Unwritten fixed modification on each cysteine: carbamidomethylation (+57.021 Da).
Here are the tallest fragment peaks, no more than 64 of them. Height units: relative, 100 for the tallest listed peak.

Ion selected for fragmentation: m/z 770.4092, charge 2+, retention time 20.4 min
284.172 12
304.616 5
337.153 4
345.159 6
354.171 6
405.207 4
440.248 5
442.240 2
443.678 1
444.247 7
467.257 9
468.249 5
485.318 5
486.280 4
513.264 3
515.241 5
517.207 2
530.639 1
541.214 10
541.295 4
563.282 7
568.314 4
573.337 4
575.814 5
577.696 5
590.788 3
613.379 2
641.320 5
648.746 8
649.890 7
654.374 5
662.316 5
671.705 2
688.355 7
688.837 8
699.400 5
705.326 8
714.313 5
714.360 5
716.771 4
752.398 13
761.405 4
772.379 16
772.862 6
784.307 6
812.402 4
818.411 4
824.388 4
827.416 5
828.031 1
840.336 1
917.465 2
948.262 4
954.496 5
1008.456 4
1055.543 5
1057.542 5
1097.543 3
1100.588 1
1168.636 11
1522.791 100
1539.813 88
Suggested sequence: QDKLTLQGVDASHK
ID confidence: probable
Molecular formula: C65H110N20O23
Error: -0.9 ppm
Intensity explained: 36%
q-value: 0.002
Neutral mass: 1538.804 Da
Residues whose order the peaks leave open: Q1-K3, Q7-D10, A11-S12, H13-K14
Annotated peaks: 284.172 is y(2) | 442.240 is y(4) | 954.496 is y(9) | 1055.543 is y(10) | 1168.636 is y(11) | 699.400 is b(6) | 824.388 is y(8)-NH3 | 575.814 is y(11)-H2O++ | 354.171 is b(3)-H2O | 467.257 is b(4)-H2O | 468.249 is b(4)-NH3 | 568.314 is b(5)-H2O | 688.355 is b(13)-H2O++ | 688.837 is b(13)-NH3++ | 761.405 is p-H2O++ | 1539.813 is p

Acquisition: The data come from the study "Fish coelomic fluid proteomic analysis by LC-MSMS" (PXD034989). The protease used was trypsin. The data come from timsTOF Pro.